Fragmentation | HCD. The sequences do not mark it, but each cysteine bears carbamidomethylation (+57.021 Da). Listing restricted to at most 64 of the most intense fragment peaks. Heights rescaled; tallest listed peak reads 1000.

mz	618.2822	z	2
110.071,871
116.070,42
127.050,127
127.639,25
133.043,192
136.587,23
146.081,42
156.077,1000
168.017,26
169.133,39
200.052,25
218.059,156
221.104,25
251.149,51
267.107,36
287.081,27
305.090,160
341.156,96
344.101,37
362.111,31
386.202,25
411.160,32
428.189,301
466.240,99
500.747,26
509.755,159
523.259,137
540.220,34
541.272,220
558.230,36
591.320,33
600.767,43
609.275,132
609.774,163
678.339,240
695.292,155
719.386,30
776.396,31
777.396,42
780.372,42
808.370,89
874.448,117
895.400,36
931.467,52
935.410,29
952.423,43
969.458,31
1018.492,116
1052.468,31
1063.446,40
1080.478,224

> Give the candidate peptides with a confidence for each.
CGSGPVHISGQH
Confidence: 0.99
Alternatives: none

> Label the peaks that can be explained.
110.071 imm. H
133.043 a1+
156.077 y1+
200.052 b2-H2O+
218.059 b2+
251.149 int(HI)
267.107 y2-NH3+
287.081 b3-H2O+
305.090 b3+
341.156 y3+
344.101 b4-H2O+
362.111 b4+
386.202 int(ISGQ)
411.160 y4-NH3+
428.189 y4+
466.240 y9++
500.747 y10-H2O++
509.755 y10++
523.259 y5-H2O+
540.220 b6-H2O+
541.272 y5+
558.230 b6+
591.320 int(PVHISG)
609.275 parent-H2O++
609.774 parent-NH3++
678.339 y6+
695.292 b7+
777.396 y7+
808.370 b8+
874.448 y8+
895.400 b9+
931.467 y9+
952.423 b10+
1018.492 y10+
1063.446 b11-NH3+
1080.478 b11+

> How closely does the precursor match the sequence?
The theoretical value, m/z 618.2829, yields a relative error of -1.2 ppm.

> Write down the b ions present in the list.
b2, b3, b4, b6, b7, b8, b9, b10 and b11.

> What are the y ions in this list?
y1, y3, y4, y5, y6, y7, y8, y9 and y10.

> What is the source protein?
Nucleophosmin (NPM1, P06748), residues 104 to 115.